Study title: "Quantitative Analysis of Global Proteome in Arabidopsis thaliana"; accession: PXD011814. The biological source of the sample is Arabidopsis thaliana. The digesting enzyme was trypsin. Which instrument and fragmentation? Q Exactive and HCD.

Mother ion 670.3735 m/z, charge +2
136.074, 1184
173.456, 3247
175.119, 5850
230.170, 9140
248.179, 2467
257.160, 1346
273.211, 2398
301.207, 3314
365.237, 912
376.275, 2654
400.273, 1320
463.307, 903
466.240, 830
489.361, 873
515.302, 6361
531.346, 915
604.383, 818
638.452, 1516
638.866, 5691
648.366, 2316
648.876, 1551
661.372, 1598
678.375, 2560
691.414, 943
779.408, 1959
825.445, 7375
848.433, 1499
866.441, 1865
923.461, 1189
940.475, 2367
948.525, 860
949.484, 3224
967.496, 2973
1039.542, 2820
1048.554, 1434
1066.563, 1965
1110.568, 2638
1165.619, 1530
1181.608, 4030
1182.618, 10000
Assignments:
m/z 136.074: immonium Y
m/z 175.119: y1
m/z 230.170: whole tag
m/z 257.160: y2-NH3
m/z 273.211: a1
m/z 301.207: b1
m/z 400.273: b2
m/z 515.302: b3
m/z 661.372: parent-H2O^2+
m/z 678.375: b4
m/z 779.408: b5
m/z 825.445: y7
m/z 848.433: b6-H2O
m/z 866.441: b6
m/z 923.461: y8-NH3
m/z 940.475: y8
m/z 949.484: b7-H2O
m/z 967.496: b7
m/z 1039.542: y9
m/z 1048.554: b8-H2O
m/z 1066.563: b8
m/z 1165.619: b9
Assignment: [TMT6plex]-AVDYTSTVVR
Confidence in the match: 0.99
Lower-ranked matches: none in contention
Formula: C56[13C]4H99N14[15N]O19
Calculated monoisotopic mass: 1338.7346 Da
Share of listed intensity explained: 60%
Backbone bonds with an ion: 9 of 9
Observed mass: 1338.732 Da
Stretches of unproven order: none